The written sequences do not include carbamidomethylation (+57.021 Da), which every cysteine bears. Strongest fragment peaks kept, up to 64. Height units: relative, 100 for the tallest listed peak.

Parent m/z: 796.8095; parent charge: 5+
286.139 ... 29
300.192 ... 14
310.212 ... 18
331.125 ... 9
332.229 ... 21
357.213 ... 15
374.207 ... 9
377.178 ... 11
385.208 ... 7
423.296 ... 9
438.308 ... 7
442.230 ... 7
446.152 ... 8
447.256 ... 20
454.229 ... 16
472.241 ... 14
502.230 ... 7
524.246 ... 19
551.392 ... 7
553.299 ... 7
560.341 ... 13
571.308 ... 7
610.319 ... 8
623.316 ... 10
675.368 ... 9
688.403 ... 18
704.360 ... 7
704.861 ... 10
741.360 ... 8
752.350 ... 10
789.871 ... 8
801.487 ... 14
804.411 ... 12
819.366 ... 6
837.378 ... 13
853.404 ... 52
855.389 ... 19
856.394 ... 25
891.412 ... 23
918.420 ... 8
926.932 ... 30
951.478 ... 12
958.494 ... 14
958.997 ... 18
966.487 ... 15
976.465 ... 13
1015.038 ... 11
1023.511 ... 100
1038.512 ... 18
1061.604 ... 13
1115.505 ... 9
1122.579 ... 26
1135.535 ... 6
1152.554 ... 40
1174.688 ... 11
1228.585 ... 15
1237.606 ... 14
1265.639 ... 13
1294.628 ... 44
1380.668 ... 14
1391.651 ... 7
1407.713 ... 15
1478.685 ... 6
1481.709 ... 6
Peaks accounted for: {"y3": 332.229, "y4": 447.256, "y5": 560.341, "y6": 675.368, "y7": 804.411, "y8": 951.478, "y9": 1038.512, "y10": 1152.554, "y11": 1265.639, "y12": 1380.668, "y13": 1481.709, "y13^2": 741.360, "y16^2": 891.412, "y17^2": 926.932, "y18^2": 976.465, "b7": 855.389, "b9": 1115.505, "b10": 1228.585, "b11": 1391.651, "b12": 1478.685, "b16^2": 958.494, "b17^2": 1015.038, "y10-17": 1135.535, "y14-17^2": 789.871, "y17-17^2": 918.420, "b4-18": 502.230, "b7-18": 837.378, "int STP": 286.139, "int PVL": 310.212, "int DNT": 331.125, "int PYI": 374.207, "int PVLI": 423.296, "int KPVL": 438.308, "int DNTD": 446.152, "b16^2 isotope": 958.997}
Proposed sequence: EKFDFSTPYIYSKPVLIVAADNTDINSFEDIN[Deamidated]GKK
Match probability: 98%
Modifications: deamidation on N32 | Calculated mass: 3978.9779 Da | Precursor error: +8.3 ppm | Backbone bonds with an ion: 20 of 34 | Precursor neutral mass: 3979.011 Da

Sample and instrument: Sample from Roseburia intestinalis L1-82. Digestion: trypsin. The instrument in this experiment was Q Exactive; ions were fragmented by HCD.